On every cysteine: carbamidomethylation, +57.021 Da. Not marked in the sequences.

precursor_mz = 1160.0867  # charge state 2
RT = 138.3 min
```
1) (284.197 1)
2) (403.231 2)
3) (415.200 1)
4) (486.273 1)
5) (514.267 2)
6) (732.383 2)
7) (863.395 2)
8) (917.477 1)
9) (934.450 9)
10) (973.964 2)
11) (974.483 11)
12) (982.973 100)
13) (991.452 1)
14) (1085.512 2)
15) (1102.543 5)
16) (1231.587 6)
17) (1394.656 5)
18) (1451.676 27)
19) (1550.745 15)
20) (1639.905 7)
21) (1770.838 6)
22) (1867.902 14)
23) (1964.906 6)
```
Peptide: LLGAPPGYVGYEQGGQLTDEVR
Match confidence: 0.99
Modified residues: none
Chemical formula: C103H159N27O34
Matched intensity: 95%
Measured neutral mass: 2318.159 Da
Order not fixed by the main ion series: L1-G3, G7-Y8, G15-Q16, L17-D19, E20-R22
Ions assigned: 284.197 [b3] | 403.231 [y3] | 415.200 [internal-PPGY] | 514.267 [internal-PPGYV] | 732.383 [y6] | 917.477 [y8] | 934.450 [y17++] | 973.964 [y18-H2O++] | 974.483 [y9] | 982.973 [y18++] | 1085.512 [y10-NH3] | 1102.543 [y10] | 1231.587 [y11] | 1394.656 [y12] | 1451.676 [y13] | 1550.745 [y14] | 1770.838 [y16] | 1867.902 [y17] | 1964.906 [y18]

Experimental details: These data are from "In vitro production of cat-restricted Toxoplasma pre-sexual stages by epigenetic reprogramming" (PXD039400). Species listed for the study: Homo sapiens and Toxoplasma gondii RH. Infected human fibroblasts were lysed in cell lysis buffer. Proteins were stacked on a NuPAGE gel and digested in-gel with trypsin. NanoLC-MS/MS used a 200 cm µPAC column, a 360-min gradient and a Q Exactive HF. Experimental condition: strain: RH AP2XII-1 mAID / AP2XI-2 mAID; material: infected human foreskin fibroblast cells; genotype: AP2XII-1 and AP2XI-2 conditional double knockdown (auxin-inducible degron); treatment: indole-3-acetic acid (AP2 depletion); time: 48 h; medium: DMEM with 10% fetal bovine serum. Digestion of the proteins employed trypsin. The measurements were made on Q Exactive HF.